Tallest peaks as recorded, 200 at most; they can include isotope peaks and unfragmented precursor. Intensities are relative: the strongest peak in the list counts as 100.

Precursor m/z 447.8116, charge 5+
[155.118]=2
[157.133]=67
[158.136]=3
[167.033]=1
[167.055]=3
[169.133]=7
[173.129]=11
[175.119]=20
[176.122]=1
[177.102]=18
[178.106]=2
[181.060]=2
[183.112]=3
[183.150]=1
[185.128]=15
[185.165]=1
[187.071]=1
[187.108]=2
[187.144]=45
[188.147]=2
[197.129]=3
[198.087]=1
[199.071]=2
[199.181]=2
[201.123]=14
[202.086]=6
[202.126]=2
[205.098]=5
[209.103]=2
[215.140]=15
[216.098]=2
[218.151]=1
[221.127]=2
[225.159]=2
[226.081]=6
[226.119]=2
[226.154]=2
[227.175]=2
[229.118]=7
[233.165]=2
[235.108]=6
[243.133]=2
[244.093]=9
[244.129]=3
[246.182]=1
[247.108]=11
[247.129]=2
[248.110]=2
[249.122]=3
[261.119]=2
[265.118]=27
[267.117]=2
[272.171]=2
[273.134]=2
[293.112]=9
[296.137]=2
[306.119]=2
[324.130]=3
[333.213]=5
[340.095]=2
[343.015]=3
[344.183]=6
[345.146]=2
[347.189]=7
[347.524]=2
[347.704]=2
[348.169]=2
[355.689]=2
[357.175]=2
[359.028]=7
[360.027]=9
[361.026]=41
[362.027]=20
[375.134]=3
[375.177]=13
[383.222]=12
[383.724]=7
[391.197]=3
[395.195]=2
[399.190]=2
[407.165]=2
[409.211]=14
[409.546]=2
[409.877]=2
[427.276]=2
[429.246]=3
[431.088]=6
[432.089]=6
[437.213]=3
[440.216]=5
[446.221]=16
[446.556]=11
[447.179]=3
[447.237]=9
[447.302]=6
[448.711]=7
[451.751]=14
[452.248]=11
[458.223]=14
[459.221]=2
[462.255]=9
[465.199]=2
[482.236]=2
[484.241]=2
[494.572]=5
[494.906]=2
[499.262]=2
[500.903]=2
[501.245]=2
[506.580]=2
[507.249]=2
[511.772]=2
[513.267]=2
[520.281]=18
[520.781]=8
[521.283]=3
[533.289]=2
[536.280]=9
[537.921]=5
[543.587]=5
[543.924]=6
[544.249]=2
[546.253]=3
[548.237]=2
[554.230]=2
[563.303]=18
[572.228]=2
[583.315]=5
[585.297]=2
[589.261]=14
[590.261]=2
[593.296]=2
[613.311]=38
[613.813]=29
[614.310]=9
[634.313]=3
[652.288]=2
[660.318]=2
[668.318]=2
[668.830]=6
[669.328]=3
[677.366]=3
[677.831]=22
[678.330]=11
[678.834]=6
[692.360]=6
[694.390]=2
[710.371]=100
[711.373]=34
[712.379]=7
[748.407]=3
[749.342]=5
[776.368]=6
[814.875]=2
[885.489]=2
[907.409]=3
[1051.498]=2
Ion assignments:
  175.119 y1 +R
  694.390 y5
  347.704 y5^2
  383.222 y6^2 +A
  451.751 y7^2 +H
  520.281 y8^2 +H
  347.189 y8^3
  613.311 y10^2 +GE
  409.211 y10^3
  677.831 y11^2 +E
  506.580 y12^3 +Y
  215.140 b2 +TI
  344.183 b3 +E
  458.223 b4 +N
  589.261 b5 +M
  427.276 y3-NH3
  677.366 y5-NH3
  748.407 y6-NH3
  511.772 y8-NH3^2
  668.830 y11-H2O^2
  814.875 y13-H2O^2
  197.129 b2-H2O
  440.216 b4-H2O
  187.144 a2
  296.137 internal-HAS
  306.119 internal-GEH-H2O
  324.130 internal-GEH
  357.175 internal-IEN
  375.134 internal-ENM
  176.122 y1 13C
  188.147 a2 13C
  347.524 y8^3 13C
  383.724 y6^2 13C
  409.546 y10^3 13C
  409.877 y10^3 13C2
  459.221 b4 13C
  520.781 y8^2 13C
  521.283 y8^2 13C2
  590.261 b5 13C
  613.813 y10^2 13C
  614.310 y10^2 13C2
  669.328 y11-H2O^2 13C
  678.330 y11^2 13C
  678.834 y11^2 13C2
Plausible peptides:
- TIENMEYEGEHHASYLRR (99%)
Precursor error: +1.9 ppm
Cleavages seen: 12 of 17
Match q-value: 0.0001
Protein match: High-affinity glutamine permease (GNP1, P48813)
Precursor neutral mass: 2234.022 Da

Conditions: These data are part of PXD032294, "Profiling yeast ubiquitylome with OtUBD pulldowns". The sample analysed here came from Saccharomyces cerevisiae. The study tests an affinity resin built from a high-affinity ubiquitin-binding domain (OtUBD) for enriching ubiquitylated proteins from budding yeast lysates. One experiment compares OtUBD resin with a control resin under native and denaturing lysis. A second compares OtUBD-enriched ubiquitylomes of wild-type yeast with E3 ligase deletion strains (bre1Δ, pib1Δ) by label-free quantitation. Sample conditions: material: whole cell lysate, affinity pulldown eluate; medium: YPD; time: mid-exponential phase. The proteins had been digested by trypsin. Instrument = Q Exactive.